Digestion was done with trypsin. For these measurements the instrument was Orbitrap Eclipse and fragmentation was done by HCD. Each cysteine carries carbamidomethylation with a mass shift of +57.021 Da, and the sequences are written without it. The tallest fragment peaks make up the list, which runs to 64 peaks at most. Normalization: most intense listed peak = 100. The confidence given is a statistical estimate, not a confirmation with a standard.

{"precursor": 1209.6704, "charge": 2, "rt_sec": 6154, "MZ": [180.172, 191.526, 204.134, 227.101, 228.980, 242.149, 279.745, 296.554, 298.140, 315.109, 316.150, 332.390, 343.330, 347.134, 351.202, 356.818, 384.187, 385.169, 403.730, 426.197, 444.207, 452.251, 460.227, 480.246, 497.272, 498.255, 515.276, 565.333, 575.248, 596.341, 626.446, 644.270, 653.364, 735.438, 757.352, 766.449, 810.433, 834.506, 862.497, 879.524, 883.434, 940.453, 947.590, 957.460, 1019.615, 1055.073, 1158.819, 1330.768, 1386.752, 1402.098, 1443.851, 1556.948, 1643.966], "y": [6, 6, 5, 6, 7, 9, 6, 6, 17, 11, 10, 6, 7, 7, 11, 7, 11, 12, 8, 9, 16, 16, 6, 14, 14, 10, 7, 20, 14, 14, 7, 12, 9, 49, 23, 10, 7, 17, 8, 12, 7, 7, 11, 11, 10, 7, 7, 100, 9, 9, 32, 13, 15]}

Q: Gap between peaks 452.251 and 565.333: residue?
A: Delta = 113.082; match: leucine or isoleucine (L/I) (residue mass 113.084).

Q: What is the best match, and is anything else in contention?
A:
1) DSLQMSLSLLPTNALVGLITFGK: 99%

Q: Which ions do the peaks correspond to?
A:
y2	204.134
internal-LQ	242.149
b3-H2O	298.140
b3	316.150
internal-QMS	347.134
y3	351.202
internal-PTNA	384.187
b4-H2O	426.197
b4	444.207
y4	452.251
internal-PTNAL	497.272
y5	565.333
b5	575.248
internal-PTNALV	596.341
b6-H2O	644.270
y7	735.438
b7-H2O	757.352
y8	834.506
y9	947.590
b9-H2O	957.460
y13	1330.768
y14	1443.851
y15	1556.948
y16	1643.966

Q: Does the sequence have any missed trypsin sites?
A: It has none.

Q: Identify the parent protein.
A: Protein transport protein SEC23 (Sec23, A0A0B4K5Z8), residues 149 to 171.

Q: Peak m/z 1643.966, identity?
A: The signal at m/z 1643.966 corresponds to y16, namely the last 16 residues (SLLPTNALVGLITFGK), charge 1+.

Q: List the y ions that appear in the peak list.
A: y2, y3, y4, y5, y7, y8, y9, y13, y14, y15 and y16.